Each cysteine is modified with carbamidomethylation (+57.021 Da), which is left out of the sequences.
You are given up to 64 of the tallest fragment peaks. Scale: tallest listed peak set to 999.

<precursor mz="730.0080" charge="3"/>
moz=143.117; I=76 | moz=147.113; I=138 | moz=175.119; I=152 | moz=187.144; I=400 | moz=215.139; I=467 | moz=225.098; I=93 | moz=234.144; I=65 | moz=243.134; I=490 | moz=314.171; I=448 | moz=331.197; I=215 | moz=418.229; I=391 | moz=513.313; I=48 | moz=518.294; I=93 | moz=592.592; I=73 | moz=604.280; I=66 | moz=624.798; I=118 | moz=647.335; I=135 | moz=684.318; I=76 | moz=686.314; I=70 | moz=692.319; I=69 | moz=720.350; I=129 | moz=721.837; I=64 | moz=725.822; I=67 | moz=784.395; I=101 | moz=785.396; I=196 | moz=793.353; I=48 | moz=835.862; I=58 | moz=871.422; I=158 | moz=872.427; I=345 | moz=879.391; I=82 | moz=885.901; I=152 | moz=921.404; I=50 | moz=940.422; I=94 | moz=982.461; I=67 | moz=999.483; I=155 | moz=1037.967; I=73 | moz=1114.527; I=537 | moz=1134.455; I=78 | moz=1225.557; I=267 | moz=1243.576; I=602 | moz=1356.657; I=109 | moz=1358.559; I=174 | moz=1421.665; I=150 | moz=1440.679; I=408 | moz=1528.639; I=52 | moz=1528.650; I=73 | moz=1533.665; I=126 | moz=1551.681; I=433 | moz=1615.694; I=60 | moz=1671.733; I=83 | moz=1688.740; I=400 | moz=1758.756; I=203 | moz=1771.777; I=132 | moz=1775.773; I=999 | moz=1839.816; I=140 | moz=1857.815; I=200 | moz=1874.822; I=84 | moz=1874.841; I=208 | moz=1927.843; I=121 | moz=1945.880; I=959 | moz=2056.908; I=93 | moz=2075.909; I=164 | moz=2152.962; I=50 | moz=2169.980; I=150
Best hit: LEAVSHTSDMHRGYADSPSK 99%
Mods: none | Elemental formula: C91H142N28O33S | Calculated mass: 2187.0015 Da | Precursor mass error: +0.3 ppm | Bond coverage: 13 of 19 | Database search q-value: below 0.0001 | Species: Homo sapiens | Observed mass: 2187.002 Da | Order not fixed by the main ion series: S8-D9, M10-G13, Y14-D16
Labelled peaks:
ion	m/z
y1	147.113
y2	234.144
y3	331.197
y4	418.229
y11++	624.798
y13++	725.822
y14	1551.681
y15	1688.740
y16	1775.773
y17	1874.841
y18	1945.880
y19++	1037.967
b2	243.134
b3	314.171
b13	1421.665
b16++	885.901
b17	1857.815
y14-H2O	1533.665
y15-H2O++	835.862
y16-NH3	1758.756
y16-H2O++	879.391
y19-H2O	2056.908
b17-H2O	1839.816
a2	215.139
SH internal	225.098
Further peaks fit a co-eluting peptide: TLENQSHETLER, charge 2, m/z 728.86; its peaks: y1 175.119, y4 518.294, y5 647.335, y6 784.395, y7 871.422, y8 999.483

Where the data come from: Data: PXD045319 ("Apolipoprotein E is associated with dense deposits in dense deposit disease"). Source organism: Homo sapiens. Conditions of this sample: material: laser-microdissected glomeruli (FFPE kidney biopsy); clinical group: C3 glomerulonephritis. Enzyme: trypsin.